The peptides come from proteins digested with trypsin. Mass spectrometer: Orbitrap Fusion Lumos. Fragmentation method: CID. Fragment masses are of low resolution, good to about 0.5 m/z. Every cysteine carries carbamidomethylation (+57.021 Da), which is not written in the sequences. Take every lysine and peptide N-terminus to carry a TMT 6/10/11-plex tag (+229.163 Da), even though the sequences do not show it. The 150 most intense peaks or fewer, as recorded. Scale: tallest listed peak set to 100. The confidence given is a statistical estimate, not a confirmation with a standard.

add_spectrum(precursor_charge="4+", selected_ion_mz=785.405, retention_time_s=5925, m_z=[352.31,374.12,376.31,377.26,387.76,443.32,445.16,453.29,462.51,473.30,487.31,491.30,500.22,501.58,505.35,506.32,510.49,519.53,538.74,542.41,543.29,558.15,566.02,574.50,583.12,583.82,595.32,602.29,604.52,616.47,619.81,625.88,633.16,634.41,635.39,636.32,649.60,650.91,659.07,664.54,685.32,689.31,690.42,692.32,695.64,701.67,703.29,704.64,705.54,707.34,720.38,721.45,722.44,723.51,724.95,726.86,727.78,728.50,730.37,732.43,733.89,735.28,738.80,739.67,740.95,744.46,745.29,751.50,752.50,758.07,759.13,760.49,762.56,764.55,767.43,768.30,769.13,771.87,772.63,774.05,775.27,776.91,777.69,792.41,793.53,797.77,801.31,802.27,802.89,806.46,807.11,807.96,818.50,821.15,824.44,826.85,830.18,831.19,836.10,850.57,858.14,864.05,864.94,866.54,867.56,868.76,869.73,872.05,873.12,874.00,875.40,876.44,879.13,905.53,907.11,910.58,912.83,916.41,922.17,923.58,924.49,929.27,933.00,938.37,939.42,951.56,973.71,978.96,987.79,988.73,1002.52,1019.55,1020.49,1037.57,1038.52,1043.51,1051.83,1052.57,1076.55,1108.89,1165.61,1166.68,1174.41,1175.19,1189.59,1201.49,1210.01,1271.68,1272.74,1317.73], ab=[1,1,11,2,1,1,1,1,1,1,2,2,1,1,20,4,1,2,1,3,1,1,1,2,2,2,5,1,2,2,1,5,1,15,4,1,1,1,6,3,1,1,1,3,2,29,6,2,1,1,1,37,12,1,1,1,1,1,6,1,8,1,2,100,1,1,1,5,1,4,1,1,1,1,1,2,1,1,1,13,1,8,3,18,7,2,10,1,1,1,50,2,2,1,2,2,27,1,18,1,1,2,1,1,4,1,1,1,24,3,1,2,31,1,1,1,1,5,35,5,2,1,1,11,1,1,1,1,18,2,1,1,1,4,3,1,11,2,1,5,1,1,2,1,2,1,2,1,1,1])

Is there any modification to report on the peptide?
No, there is none to report.

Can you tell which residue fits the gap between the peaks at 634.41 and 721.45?
The spacing of 87.04 matches serine (S), whose residue mass is 87.03.

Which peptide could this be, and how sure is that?
AAAVPVEFQEHHLSEVQNMASEEK
Posterior probability: 99%

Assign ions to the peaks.
376.31: y(1), 377.26: y(1) iso1, 505.35: y(2), 506.32: y(2) iso1, 542.41: b(4), 543.29: b(4) iso1, 634.41: y(3), 635.39: y(3) iso1, 701.67: b(17)³⁺, 721.45: y(4), 722.44: y(4) iso1, 739.67: b(18)³⁺, 792.41: y(5), 793.53: y(5) iso1, 807.11: b(20)³⁺, 830.18: b(13)²⁺, 836.10: b(21)³⁺, 867.56: b(7), 879.13: b(22)³⁺, 922.17: b(23)³⁺, 923.58: y(6), 924.49: y(6) iso1, 938.37: b(15)²⁺, 987.79: b(16)²⁺, 1037.57: y(7), 1038.52: y(7) iso1, 1051.83: b(17)²⁺, 1108.89: b(18)²⁺